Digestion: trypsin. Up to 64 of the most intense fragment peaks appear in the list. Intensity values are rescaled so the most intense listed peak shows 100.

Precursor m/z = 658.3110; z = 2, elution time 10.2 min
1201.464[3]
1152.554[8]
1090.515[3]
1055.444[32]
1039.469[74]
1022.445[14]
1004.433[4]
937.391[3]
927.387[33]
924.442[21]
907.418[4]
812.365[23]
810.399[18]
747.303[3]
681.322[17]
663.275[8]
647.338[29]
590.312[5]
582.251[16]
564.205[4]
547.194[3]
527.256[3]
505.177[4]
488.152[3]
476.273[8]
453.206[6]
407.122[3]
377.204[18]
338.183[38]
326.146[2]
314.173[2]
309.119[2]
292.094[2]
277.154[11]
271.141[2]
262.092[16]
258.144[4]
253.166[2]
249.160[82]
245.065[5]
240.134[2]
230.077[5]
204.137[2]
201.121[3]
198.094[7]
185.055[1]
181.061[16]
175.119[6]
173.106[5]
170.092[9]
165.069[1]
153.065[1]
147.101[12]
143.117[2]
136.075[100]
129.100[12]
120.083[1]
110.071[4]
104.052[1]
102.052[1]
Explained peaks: 136.075 (Imm-Y); 230.077 (internal DN); 249.160 (a2+); 258.144 (y2-H2O+); 271.141 (internal GNV); 277.154 (b2+); 377.204 (y3+); 476.273 (y4+); 590.312 (y5+); 647.338 (y6+); 810.399 (y7+); 907.418 (y8-NH3+); 924.442 (y8+); 1039.469 (y9+); 1152.554 (y10+)
Peptide call: YIDNYGNVTEK
How sure: 99%
Modified residues: none
Chemical formula: C58H86N14O21
Calculated mass: 1314.6092 Da
Precursor error: -1.3 ppm
Explained intensity: 53%
Bond coverage: 8 of 10
Neutral mass: 1314.607 Da
Likely also present: NM[Oxidation]QDMVEDYR/2 at m/z 658.77, with 175.119 (y1+); 338.183 (y2+); 453.206 (y3+); 582.251 (y4+); 681.322 (y5+); 812.365 (y6+); 927.387 (y7+); 1055.444 (y8+)